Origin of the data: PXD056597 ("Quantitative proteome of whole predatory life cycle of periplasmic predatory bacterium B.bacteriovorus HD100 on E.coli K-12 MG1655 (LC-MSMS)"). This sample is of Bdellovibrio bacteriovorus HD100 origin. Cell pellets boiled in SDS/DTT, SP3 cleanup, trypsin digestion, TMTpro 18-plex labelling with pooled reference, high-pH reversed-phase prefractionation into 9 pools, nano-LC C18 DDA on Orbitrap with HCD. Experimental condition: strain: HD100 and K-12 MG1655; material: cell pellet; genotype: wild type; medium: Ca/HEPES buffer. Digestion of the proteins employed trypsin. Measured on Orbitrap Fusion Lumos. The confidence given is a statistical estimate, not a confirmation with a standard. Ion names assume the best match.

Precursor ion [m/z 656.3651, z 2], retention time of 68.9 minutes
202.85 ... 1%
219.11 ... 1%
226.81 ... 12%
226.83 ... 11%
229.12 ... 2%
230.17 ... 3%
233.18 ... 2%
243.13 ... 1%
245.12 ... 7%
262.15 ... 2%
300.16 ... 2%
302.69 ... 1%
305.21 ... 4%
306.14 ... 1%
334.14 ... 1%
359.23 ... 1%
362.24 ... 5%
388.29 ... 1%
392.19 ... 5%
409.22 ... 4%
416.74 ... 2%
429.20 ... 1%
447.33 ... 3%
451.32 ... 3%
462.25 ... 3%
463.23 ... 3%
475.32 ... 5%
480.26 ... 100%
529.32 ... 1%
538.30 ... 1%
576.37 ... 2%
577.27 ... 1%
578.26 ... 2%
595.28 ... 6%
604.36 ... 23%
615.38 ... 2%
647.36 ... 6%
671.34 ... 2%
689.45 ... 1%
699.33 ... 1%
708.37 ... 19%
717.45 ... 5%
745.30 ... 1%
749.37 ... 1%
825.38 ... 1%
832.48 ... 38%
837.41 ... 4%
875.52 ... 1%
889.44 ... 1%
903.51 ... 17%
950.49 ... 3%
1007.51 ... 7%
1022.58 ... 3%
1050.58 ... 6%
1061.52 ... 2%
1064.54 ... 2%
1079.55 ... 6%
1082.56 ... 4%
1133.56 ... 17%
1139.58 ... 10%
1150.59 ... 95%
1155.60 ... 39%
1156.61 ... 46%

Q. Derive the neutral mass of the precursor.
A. 1310.716 Da. Working: subtract the proton mass 1.00728 from the m/z, then multiply by 2.

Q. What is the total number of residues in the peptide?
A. The peptide has 9 residues.

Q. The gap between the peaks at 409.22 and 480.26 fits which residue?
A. The separation is 71.04, consistent with alanine (A) at residue mass 71.04.

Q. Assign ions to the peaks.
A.
- 262.15: y2 +SR
- 409.22: y3 +F
- 480.26: y4 +A
- 595.28: y5 +D
- 708.37: y6 +I
- 837.41: y7 +E
- 950.49: y8 +L
- 362.24: b1 +(tmtpro)-G
- 475.32: b2 +L
- 604.36: b3 +E
- 717.45: b4 +I
- 832.48: b5 +D
- 903.51: b6 +A
- 1050.58: b7 +F
- 245.12: y2-NH3
- 392.19: y3-NH3
- 462.25: y4-H2O
- 463.23: y4-NH3
- 577.27: y5-H2O
- 578.26: y5-NH3
- 447.33: a2
- 576.37: a3
- 689.45: a4
- 875.52: a6
- 1022.58: a7
- 647.36: p-H2O++
- 219.11: int AF
- 229.12: int ID
- 243.13: int LE
- 300.16: int IDA
- 306.14: int AFS
- 334.14: int DAF
- 429.20: int EIDA
- 305.21: cleaved tag

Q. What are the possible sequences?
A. {"(tmtpro)-GLEIDAFSR": "99%"}

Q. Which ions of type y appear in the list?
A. y2, y3, y4, y5, y6, y7 and y8.